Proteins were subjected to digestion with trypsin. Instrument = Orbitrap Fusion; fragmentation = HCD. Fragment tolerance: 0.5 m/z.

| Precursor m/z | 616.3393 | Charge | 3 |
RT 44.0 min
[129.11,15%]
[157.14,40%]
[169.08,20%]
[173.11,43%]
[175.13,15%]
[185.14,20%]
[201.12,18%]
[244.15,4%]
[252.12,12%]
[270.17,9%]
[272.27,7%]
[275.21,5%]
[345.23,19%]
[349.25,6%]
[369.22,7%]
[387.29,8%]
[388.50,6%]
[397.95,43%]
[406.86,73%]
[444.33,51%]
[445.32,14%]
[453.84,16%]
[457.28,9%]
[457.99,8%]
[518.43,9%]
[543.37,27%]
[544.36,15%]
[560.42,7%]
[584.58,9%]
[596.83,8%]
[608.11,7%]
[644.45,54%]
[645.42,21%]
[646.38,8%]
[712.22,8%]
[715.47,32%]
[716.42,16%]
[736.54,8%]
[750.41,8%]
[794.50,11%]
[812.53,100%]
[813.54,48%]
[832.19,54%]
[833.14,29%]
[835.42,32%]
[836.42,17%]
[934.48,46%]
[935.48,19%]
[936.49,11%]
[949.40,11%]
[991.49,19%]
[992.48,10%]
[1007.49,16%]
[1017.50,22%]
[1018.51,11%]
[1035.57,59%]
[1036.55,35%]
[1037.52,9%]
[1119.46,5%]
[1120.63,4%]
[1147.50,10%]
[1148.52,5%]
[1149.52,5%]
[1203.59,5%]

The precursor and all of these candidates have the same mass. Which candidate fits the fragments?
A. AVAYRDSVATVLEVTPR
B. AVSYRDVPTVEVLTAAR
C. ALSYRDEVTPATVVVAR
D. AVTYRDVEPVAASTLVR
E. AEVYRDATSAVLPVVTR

Choice C, ALSYRDEVTPATVVVAR. Number of matched b and y ions: 5 for A, 4 for B, 18 for C, 6 for D and 4 for E.

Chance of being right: 0.99
Peak labels: 812.53 (y8+) | 406.86 (y8++) | 1035.57 (b9+) | 644.45 (y6+) | 832.19 (y15++) | 444.33 (y4+) | 813.54 (y8+ isotope) | 934.48 (b8+) | 397.95 (y8-H2O++) | 173.11 (y3++) | 157.14 (a2+ or y1-H2O+) | 1036.55 (b9+ isotope) | 715.47 (y7+) | 835.42 (b7+) | 543.37 (y5+) | 1017.50 (b9-H2O+) | 645.42 (y6+ isotope) | 185.14 (b2+) | 345.23 (y3+) | 935.48 (b8+ isotope) | 836.42 (b7+ isotope) | 716.42 (y7+ isotope) | 175.13 (y1+) | 445.32 (y4+ isotope) | 794.50 (y8-H2O+) | 1018.51 (b9-H2O+ isotope) | 518.43 (b9++) | 457.28 (y9++) | 1203.59 (b11+) | 244.15 (a3+)